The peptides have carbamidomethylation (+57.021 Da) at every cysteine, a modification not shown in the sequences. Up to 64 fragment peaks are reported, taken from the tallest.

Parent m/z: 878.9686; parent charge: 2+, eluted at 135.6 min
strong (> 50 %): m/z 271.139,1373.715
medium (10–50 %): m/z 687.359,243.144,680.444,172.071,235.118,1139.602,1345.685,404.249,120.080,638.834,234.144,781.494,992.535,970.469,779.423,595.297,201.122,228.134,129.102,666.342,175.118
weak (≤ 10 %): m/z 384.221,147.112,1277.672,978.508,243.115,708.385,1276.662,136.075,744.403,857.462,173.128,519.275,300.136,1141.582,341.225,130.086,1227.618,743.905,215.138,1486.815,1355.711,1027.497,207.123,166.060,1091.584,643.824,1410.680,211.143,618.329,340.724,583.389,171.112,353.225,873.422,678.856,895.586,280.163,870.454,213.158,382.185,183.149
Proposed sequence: [Carbamyl]-GAVLPHFNVLFDGLSK, 0.99
PTMs: carbamylation on the N-terminus; Elemental formula: C82H125N21O22; Theoretical neutral mass: 1755.9308 Da; Error: -4.6 ppm; Intensity explained: 72%; Source protein: Protein VAC14 homolog (VAC14, Q08AM6); Species: Homo sapiens; Neutral mass: 1755.923 Da; Order not shown by the fragments: G1-A2, N8-V9, G13-L14
Annotation: 147.112 = y1+, 234.144 = y2+, 404.249 = y4+, 519.275 = y5+, 666.342 = y6+, 779.423 = y7+, 992.535 = y9+, 1139.602 = y10+, 1276.662 = y11+, 638.834 = y11++, 1373.715 = y12+, 687.359 = y12++, 743.905 = y13++, 172.071 = b2+, 271.139 = b3+, 384.221 = b4+, 618.329 = b6+, 978.508 = b9+, 1091.584 = b10+, 129.102 = y1-H2O+, 130.086 = y1-NH3+, 1355.711 = y12-H2O+, 243.144 = a3+, 870.454 = precursor-NH3++, 171.112 = internal AV, 173.128 = internal LS-CO, 183.149 = internal LP-CO, 201.122 = internal LS, 207.123 = internal PH-CO, 211.143 = internal LP, 213.158 = internal VL, 235.118 = internal PH, 382.185 = internal PHF, 595.297 = internal PHFNV, 120.080 = Imm-F, 744.403 = y13++ isotope, 1277.672 = y11+ isotope

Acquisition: Sample source (organism): Homo sapiens. Sample conditions: run type: fraction series; strain: HEK293; material: cells; dose: 1 mg peptide; fraction: 03. The protease used was trypsin. For these spectra the fragmentation method was HCD.